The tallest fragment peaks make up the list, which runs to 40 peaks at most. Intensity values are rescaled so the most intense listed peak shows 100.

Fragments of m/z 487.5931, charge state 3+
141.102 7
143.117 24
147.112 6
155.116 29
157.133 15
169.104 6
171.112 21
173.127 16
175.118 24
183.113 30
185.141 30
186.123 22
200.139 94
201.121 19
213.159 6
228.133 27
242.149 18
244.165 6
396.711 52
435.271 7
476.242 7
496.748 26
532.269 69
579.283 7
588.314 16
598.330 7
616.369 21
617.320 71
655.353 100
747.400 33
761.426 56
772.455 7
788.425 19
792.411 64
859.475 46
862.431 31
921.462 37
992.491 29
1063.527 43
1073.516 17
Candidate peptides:
1. NLGIAAEHGYFIR - 0.50
2. NLGLAAEHGYFIR - 0.50
Leucine and isoleucine cannot be told apart here.
Precursor neutral mass: 1459.757 Da
Fragment matches (top candidate):
655.35: y5
200.14: a2
617.32: y11^2+
532.27: y9^2+
792.41: y6
396.71: y6^2+
1063.53: y9
921.46: y7
992.49: y8
228.13: b2
496.75: y8^2+
175.12: y1
143.12: internal LG-CO
171.11: internal LG
242.15: internal GIA
598.33: y4
435.27: y3

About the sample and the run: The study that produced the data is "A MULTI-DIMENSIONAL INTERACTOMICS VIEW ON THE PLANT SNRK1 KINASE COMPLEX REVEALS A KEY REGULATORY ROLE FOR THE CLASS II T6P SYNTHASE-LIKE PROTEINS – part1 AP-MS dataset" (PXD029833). This one is from Arabidopsis thaliana. Cleaved with trypsin.